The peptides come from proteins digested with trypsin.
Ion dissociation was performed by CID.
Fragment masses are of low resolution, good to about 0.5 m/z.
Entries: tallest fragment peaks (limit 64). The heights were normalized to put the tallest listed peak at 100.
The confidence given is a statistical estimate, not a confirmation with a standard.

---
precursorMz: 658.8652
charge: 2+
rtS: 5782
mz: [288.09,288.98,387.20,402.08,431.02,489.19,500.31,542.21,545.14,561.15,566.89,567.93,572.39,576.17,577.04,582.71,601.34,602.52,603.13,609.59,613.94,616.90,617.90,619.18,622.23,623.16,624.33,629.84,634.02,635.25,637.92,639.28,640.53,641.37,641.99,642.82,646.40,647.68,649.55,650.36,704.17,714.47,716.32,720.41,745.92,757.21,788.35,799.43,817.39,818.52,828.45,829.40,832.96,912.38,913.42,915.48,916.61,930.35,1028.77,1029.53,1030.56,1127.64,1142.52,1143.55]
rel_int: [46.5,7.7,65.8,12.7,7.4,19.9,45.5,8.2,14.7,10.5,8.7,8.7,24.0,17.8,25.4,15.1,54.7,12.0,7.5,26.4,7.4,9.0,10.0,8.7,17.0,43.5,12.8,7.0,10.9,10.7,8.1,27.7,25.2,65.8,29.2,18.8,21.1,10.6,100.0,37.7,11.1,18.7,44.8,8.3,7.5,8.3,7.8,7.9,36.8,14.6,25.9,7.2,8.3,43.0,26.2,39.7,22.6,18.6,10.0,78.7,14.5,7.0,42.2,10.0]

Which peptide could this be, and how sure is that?
[Acetyl]-MDLSNLTLVLR - high, 99%

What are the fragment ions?
* 288.09 = y2
* 387.20 = y3
* 500.31 = y4
* 601.34 = y5
* 714.47 = y6
* 828.45 = y7
* 915.48 = y8
* 572.39 = y10²⁺
* 288.98 = b2
* 402.08 = b3
* 489.19 = b4
* 603.13 = b5
* 716.32 = b6
* 817.39 = b7
* 930.35 = b8
* 1029.53 = b9
* 1142.52 = b10
* 799.43 = b7-H2O
* 912.38 = b8-H2O
* 649.55 = parent-H2O²⁺
* 602.52 = y5 iso1
* 818.52 = b7 iso1
* 829.40 = y7 iso1
* 916.61 = y8 iso1
* 1030.56 = b9 iso1

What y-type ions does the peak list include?
y2, y3, y4, y5, y6, y7, y8 and y10.

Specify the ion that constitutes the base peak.
The identity of the m/z 649.55 peak is parent-H2O²⁺: the whole peptide after loss of water.